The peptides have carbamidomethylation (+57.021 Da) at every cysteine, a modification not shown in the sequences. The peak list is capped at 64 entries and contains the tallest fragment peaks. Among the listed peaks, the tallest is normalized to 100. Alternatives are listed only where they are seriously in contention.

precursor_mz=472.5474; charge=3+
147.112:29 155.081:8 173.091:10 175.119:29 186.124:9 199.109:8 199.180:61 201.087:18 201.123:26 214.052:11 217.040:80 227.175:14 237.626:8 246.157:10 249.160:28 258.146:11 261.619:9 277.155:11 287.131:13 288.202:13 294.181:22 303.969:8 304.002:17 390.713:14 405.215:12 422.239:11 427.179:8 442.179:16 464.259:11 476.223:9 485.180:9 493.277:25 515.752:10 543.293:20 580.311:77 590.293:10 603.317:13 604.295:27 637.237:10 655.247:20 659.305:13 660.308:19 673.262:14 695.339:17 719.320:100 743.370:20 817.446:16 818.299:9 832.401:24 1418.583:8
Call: M[Oxidation]AHETSYSAQFK 99%
PTMs: oxidation on M1
Monoisotopic mass: 1414.6187 Da
Intensity explained: 26%
Bonds covered: 7 of 11
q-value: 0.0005
Taxon: Bos taurus
Residues the ladder does not order: M1-E4, T5-S6
Marked peaks: 147.112 is y1; 155.081 is b2-CH4SO; 277.155 is y2-NH3; 294.181 is y2; 405.215 is y3-NH3; 422.239 is y3; 485.180 is b4; 493.277 is y4; 580.311 is y5; 655.247 is b6-H2O; 673.262 is b6; 743.370 is y6

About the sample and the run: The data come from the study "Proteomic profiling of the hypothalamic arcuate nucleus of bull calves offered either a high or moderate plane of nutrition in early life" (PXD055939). Organism: Bos taurus. Tissue homogenised with beads, protein extracted and digested with the PreOmics iST kit; peptides in 3% acetonitrile/0.1% formic acid analysed by label-free nanoLC-MS/MS on an M-Class UPLC coupled to a Q Exactive HF-X; MaxQuant/Andromeda search. Recorded for this sample: material: hypothalamic arcuate nucleus. The digest was prepared with trypsin. Fragmentation = HCD.